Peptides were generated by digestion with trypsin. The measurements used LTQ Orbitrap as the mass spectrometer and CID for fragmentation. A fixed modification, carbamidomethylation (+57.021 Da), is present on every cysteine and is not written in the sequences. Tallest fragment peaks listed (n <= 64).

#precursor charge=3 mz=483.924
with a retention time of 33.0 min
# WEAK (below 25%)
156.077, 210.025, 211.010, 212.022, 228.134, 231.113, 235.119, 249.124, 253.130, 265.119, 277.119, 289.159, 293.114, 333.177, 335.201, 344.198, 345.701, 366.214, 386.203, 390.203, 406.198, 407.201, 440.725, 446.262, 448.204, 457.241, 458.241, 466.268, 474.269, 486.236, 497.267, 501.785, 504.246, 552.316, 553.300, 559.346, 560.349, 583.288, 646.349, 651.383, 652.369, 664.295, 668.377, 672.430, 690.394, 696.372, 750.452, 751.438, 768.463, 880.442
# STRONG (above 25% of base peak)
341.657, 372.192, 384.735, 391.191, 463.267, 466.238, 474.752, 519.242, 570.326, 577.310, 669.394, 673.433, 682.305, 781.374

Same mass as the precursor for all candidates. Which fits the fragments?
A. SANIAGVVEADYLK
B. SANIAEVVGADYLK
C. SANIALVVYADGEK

C (SANIALVVYADGEK). How many b and y ions does each candidate match? 4 for A, 4 for B and 16 for C.

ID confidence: 99%
Peak annotations: {"y3 +GEK": 333.177, "y4 +D": 448.204, "y5 +A": 519.242, "y6 +Y": 682.305, "y6++": 341.657, "y7 +V": 781.374, "y7++": 391.191, "y8 +V": 880.442, "y8++": 440.725, "y9++ +L": 497.267, "y12++ +NIA": 646.349, "b4": 386.203, "b5 +A": 457.241, "b6 +L": 570.326, "b7 +V": 669.394, "b8 +V": 768.463, "y6-H2O": 664.295, "b6-H2O": 552.316, "b6-NH3": 553.300, "b7-H2O": 651.383, "b7-NH3": 652.369, "b8-H2O": 750.452, "b8-NH3": 751.438, "int(NI)": 228.134}